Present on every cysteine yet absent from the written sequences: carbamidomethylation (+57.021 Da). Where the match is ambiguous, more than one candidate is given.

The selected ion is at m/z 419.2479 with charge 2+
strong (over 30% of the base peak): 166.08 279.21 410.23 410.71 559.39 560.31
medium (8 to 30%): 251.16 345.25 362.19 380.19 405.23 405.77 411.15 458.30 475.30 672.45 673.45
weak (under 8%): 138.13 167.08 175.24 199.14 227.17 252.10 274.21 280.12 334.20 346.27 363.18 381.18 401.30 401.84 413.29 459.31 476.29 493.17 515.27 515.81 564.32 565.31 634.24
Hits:
- (fo)-HITLAVR	90%
PTMs: formylation on the N-terminus
Elemental formula: C37H64N12O10
Precursor error: -6.7 ppm
Intensity explained: 70%
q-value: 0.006
Precursor neutral mass: 836.481 Da
Labelled peaks: 175.24 is y1 | 274.21 is y2 | 345.25 is y3 | 458.30 is y4 | 559.39 is y5 | 672.45 is y6 | 166.08 is b1 | 279.21 is b2 | 380.19 is b3 | 493.17 is b4 | 564.32 is b5 | 362.19 is b3-H2O | 475.30 is b4-H2O | 138.13 is a1 | 251.16 is a2 | 410.23 is precursor-H2O++ | 381.18 is b3 isotope | 459.31 is y4 isotope | 476.29 is b4-H2O isotope | 560.31 is y5 isotope | 673.45 is y6 isotope

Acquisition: Sample source (organism): Prymnesium parvum. Sample conditions: strain: 12B1; material: lyophilized cell pellet; extract: tryptic peptides (urea/SDS lysate). Protease used: trypsin. The instrument was Orbitrap Fusion, and the fragmentation method was CID. Fragment m/z values are accurate only to about 0.5.